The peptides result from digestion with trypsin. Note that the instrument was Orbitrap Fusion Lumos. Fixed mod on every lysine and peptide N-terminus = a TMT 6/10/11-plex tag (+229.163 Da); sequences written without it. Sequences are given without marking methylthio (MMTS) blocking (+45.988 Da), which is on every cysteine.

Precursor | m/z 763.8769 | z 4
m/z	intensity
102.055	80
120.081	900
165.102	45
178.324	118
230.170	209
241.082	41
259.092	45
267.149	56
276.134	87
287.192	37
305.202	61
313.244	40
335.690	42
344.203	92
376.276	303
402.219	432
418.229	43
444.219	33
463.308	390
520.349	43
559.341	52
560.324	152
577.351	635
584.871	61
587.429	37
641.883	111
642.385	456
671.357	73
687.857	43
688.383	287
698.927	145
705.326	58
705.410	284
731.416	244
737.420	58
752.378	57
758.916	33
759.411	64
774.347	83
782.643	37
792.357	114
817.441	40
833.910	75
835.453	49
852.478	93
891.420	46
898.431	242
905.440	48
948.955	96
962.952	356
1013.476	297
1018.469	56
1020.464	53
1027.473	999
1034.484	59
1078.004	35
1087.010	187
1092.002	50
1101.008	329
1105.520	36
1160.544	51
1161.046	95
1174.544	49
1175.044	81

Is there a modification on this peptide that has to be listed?
Yes, it has deamidation on N2.

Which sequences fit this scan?
GN[Deamidated]SSESIEAIREYEEEFFQNSK
Conf.: 98%

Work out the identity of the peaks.
102.055,immonium E
120.081,immonium F
230.170,whole tag
241.082,int(EE-18)
259.092,int(EE)
276.134,int(FQ)
287.192,b1
344.203,y4-18^2+
376.276,y1
402.219,b2
418.229,y5-17^2+
463.308,y2
559.341,y3-18
560.324,y3-17
577.351,y3
687.857,b11^2+
688.383,y4-17
705.326,b5
705.410,y4
752.378,b12^2+
774.347,b6-18
792.357,b6
833.910,b13^2+
835.453,y5-17
852.478,y5
898.431,b14^2+
905.440,b7
962.952,b15^2+
1018.469,b16-18^2+
1027.473,b16^2+
1034.484,b8
1092.002,b17-18^2+
1101.008,b17^2+
1105.520,b9
1174.544,b18^2+
1175.044,b18^2+ 13C

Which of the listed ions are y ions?
y1, y2, y3, y4 and y5.

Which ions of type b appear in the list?
b1, b2, b5, b6, b7, b8, b9, b11, b12, b13, b14, b15, b16, b17 and b18.

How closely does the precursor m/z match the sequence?
Referenced to the computed m/z of 763.8751, the error is +2.3 ppm.